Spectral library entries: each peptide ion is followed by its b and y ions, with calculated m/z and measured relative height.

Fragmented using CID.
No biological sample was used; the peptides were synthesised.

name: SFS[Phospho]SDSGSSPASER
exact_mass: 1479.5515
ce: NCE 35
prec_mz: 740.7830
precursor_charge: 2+
data:
- [235.108, 7, "b2"]
- [304.162, 11, "y2"]
- [367.177, 1, "y7^2"]
- [391.194, 25, "y3"]
- [395.688, 1, "y8^2"]
- [402.106, 6, "b3"]
- [462.231, 5, "y4"]
- [489.138, 1, "b4"]
- [540.234, 4, "y11^2"]
- [559.283, 100, "y5"]
- [604.165, 24, "b5"]
- [623.733, 18, "y12^2"]
- [646.315, 76, "y6"]
- [691.197, 3, "b6"]
- [697.267, 67, "y13^2"]
- [733.348, 24, "y7"]
- [748.219, 2, "b7"]
- [790.369, 38, "y8"]
- [835.251, 7, "b8"]
- [877.401, 45, "y9"]
- [922.283, 9, "b9"]
- [992.428, 23, "y10"]
- [1079.460, 15, "y11"]
- [1090.372, 4, "b11"]
- [1177.405, 1, "b12"]
- [1246.458, 11, "y12"]
- [1306.447, 2, "b13"]

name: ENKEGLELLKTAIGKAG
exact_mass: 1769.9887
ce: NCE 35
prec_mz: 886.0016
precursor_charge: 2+
data:
- [332.193, 19, "y4"]
- [445.277, 8, "y5"]
- [501.230, 11, "b4"]
- [516.314, 8, "y6"]
- [550.837, 5, "y11^2"]
- [617.362, 19, "y7"]
- [635.890, 5, "y13^2"]
- [663.867, 3, "b12^2"]
- [671.336, 8, "b6"]
- [700.411, 5, "y14^2"]
- [720.409, 8, "b13^2"]
- [745.457, 38, "y8"]
- [748.920, 11, "b14^2"]
- [764.459, 27, "y15^2"]
- [800.378, 8, "b7"]
- [812.967, 100, "b15^2"]
- [821.480, 43, "y16^2"]
- [848.486, 95, "b16^2"]
- [858.541, 32, "y9"]
- [913.463, 5, "b8"]
- [971.625, 30, "y10"]
- [1026.547, 16, "b9"]
- [1100.667, 27, "y11"]
- [1154.642, 16, "b10"]
- [1213.751, 5, "y12"]
- [1255.689, 5, "b11"]
- [1270.773, 35, "y13"]
- [1326.726, 14, "b12"]
- [1399.816, 16, "y14"]
- [1439.810, 30, "b13"]
- [1496.832, 8, "b14"]

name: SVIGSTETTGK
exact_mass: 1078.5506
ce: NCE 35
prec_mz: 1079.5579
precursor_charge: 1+
data:
- [305.182, 3, "y3"]
- [357.213, 5, "b4"]
- [406.230, 36, "y4"]
- [444.245, 3, "b5"]
- [535.272, 27, "y5"]
- [545.293, 3, "b6"]
- [636.320, 31, "y6"]
- [674.336, 8, "b7"]
- [723.352, 27, "y7"]
- [775.383, 6, "b8"]
- [780.373, 94, "y8"]
- [876.431, 6, "b9"]
- [893.457, 100, "y9"]
- [933.452, 5, "b10"]
- [992.526, 3, "y10"]

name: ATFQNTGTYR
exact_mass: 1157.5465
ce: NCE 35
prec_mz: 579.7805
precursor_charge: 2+
data:
- [173.092, 1, "b2"]
- [175.119, 4, "y1"]
- [320.160, 2, "b3"]
- [338.182, 13, "y2"]
- [420.204, 4, "y7^2"]
- [439.230, 7, "y3"]
- [448.219, 10, "b4"]
- [493.738, 100, "y8^2"]
- [496.251, 34, "y4"]
- [544.262, 9, "y9^2"]
- [562.262, 53, "b5"]
- [597.299, 23, "y5"]
- [663.310, 8, "b6"]
- [711.342, 44, "y6"]
- [821.379, 4, "b8"]
- [839.401, 22, "y7"]
- [984.442, 3, "b9"]
- [986.469, 11, "y8"]

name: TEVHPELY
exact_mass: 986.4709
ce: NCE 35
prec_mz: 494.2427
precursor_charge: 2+
data:
- [182.081, 45, "y1"]
- [231.098, 23, "b2"]
- [295.165, 21, "y2"]
- [330.166, 3, "b3"]
- [347.164, 2, "b6^2"]
- [403.706, 19, "b7^2"]
- [424.208, 1, "y3"]
- [443.719, 2, "y7^2"]
- [467.225, 36, "b4"]
- [521.261, 31, "y4"]
- [658.320, 10, "y5"]
- [693.320, 30, "b6"]
- [757.388, 51, "y6"]
- [806.404, 100, "b7"]
- [886.430, 2, "y7"]

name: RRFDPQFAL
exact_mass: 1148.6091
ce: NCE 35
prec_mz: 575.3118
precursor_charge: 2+
data:
- [203.139, 4, "y2"]
- [288.156, 33, "b4^2"]
- [313.210, 100, "b2"]
- [336.682, 4, "b5^2"]
- [350.207, 21, "y3"]
- [400.712, 29, "b6^2"]
- [460.278, 62, "b3"]
- [474.246, 42, "b7^2"]
- [478.266, 92, "y4"]
- [509.764, 88, "b8^2"]
- [672.358, 12, "b5"]

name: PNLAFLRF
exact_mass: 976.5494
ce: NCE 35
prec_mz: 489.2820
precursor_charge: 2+
data:
- [166.086, 1, "y1"]
- [212.103, 67, "b2"]
- [322.187, 17, "y2"]
- [325.187, 49, "b3"]
- [327.192, 4, "y5^2"]
- [396.224, 21, "b4"]
- [406.742, 57, "b7^2"]
- [435.271, 31, "y3"]
- [543.293, 8, "b5"]
- [582.340, 94, "y4"]
- [653.377, 100, "y5"]
- [656.377, 5, "b6"]
- [766.461, 74, "y6"]
- [812.478, 3, "b7"]
- [880.504, 20, "y7"]

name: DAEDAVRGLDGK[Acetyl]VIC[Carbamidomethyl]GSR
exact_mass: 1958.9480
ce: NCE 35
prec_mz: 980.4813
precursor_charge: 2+
data:
- [479.203, 2, "y4"]
- [502.178, 2, "b5"]
- [592.287, 2, "y5"]
- [680.362, 2, "y12^2"]
- [691.356, 3, "y6"]
- [729.896, 2, "y13^2"]
- [757.348, 5, "b7"]
- [765.414, 52, "y14^2"]
- [814.369, 2, "b8"]
- [822.928, 15, "y15^2"]
- [887.449, 2, "y16^2"]
- [918.483, 100, "y8"]
- [922.968, 69, "y17^2"]
- [927.453, 13, "b9"]
- [1033.510, 4, "y9"]
- [1042.480, 69, "b10"]
- [1146.594, 1, "y10"]
- [1203.615, 9, "y11"]
- [1269.607, 2, "b12"]
- [1368.675, 3, "b13"]
- [1481.759, 2, "b14"]

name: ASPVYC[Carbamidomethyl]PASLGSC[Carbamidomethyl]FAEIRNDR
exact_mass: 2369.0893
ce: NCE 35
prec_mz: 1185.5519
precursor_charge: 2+
data:
- [355.198, 3, "b4"]
- [404.189, 9, "y3"]
- [518.261, 12, "b5"]
- [634.296, 3, "y10^2"]
- [673.374, 38, "y5"]
- [678.292, 15, "b6"]
- [719.349, 9, "y12^2"]
- [762.865, 3, "y13^2"]
- [775.344, 9, "b7"]
- [802.417, 6, "y6"]
- [846.910, 56, "y15^2"]
- [873.454, 9, "y7"]
- [926.925, 32, "y16^2"]
- [933.413, 9, "b9"]
- [983.961, 6, "b18^2"]
- [1008.457, 38, "y17^2"]
- [1020.522, 18, "y8"]
- [1040.983, 6, "b19^2"]
- [1046.498, 35, "b10"]
- [1057.991, 26, "y18^2"]
- [1098.496, 21, "b20^2"]
- [1103.519, 12, "b11"]
- [1106.517, 100, "y19^2"]
- [1150.033, 38, "y20^2"]
- [1267.585, 6, "y10"]
- [1324.606, 71, "y11"]
- [1350.582, 15, "b13"]
- [1437.690, 9, "y12"]
- [1497.650, 3, "b14"]
- [1524.722, 6, "y13"]
- [1568.687, 3, "b15"]
- [1692.812, 9, "y15"]
- [1697.730, 24, "b16"]
- [1810.814, 6, "b17"]
- [1966.915, 9, "b18"]

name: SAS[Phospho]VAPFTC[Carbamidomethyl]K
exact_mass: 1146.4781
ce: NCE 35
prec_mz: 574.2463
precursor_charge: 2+
data:
- [307.143, 4, "y2"]
- [326.075, 5, "b3"]
- [362.178, 2, "y6^2"]
- [408.191, 7, "y3"]
- [425.143, 2, "b4"]
- [495.212, 6, "y8^2"]
- [496.180, 18, "b5"]
- [530.730, 6, "y9^2"]
- [555.260, 3, "y4"]
- [593.233, 1, "b6"]
- [652.312, 100, "y5"]
- [723.349, 59, "y6"]
- [740.302, 2, "b7"]
- [822.418, 5, "y7"]
- [989.416, 9, "y8"]
- [1001.380, 1, "b9"]

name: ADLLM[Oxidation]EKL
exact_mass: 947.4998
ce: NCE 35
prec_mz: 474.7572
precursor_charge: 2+
data:
- [187.071, 24, "b2"]
- [260.197, 12, "y2"]
- [300.155, 48, "b3"]
- [325.183, 2, "y5^2"]
- [381.725, 88, "y6^2"]
- [389.239, 23, "y3"]
- [409.210, 66, "b7^2"]
- [413.239, 34, "b4"]
- [439.239, 6, "y7^2"]
- [536.275, 92, "y4"]
- [560.275, 25, "b5"]
- [649.359, 89, "y5"]
- [689.317, 31, "b6"]
- [762.443, 74, "y6"]
- [817.412, 100, "b7"]
- [877.470, 7, "y7"]

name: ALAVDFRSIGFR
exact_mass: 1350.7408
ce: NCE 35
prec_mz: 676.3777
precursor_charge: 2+
data:
- [256.166, 3, "b3"]
- [379.209, 4, "y3"]
- [441.751, 100, "y7^2"]
- [492.293, 3, "y4"]
- [499.264, 3, "y8^2"]
- [548.799, 2, "y9^2"]
- [579.325, 14, "y5"]
- [584.317, 5, "y10^2"]
- [589.322, 1, "b11^2"]
- [640.859, 2, "y11^2"]
- [773.430, 4, "b7"]
- [860.462, 1, "b8"]
- [882.494, 2, "y7"]
- [973.547, 3, "b9"]
- [997.521, 2, "y8"]
- [1030.568, 2, "b10"]
- [1177.636, 8, "b11"]